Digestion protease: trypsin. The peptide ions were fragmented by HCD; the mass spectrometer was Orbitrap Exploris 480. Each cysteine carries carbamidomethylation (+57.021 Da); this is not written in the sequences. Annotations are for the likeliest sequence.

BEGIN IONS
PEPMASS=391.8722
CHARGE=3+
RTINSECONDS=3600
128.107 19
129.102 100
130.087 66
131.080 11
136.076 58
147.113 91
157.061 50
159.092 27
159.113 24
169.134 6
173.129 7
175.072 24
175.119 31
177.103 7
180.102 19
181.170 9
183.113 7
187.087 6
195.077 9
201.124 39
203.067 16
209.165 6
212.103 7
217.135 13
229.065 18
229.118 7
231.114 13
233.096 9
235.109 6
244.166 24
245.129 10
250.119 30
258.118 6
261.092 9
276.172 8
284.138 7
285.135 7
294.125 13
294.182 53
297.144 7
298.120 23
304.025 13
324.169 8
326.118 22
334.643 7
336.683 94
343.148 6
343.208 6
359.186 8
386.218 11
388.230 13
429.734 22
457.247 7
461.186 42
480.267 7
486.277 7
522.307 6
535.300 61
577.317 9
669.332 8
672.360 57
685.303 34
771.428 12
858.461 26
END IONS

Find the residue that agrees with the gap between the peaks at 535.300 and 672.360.
Delta = 137.060; match: histidine (H) (residue mass 137.059).

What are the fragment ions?
y1 at 175.119; y3 at 388.230; y4 at 535.300; y5 at 672.360; y5^2 at 336.683; y6 at 771.428; y6^2 at 386.218; y7 at 858.461; y7^2 at 429.734; y8^2 at 486.277; b2 at 203.067; a2 at 175.072; int SVH at 324.169

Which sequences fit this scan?
SDISVHFNVR [0.99]

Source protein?
Galectin (A0A8R2AP61), residues 88 to 97 (other genes whose proteins hold it: 1).

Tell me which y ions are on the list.
y1, y3, y4, y5, y6, y7 and y8.

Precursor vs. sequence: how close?
The theoretical m/z is 391.8719, which gives an error of +0.8 ppm.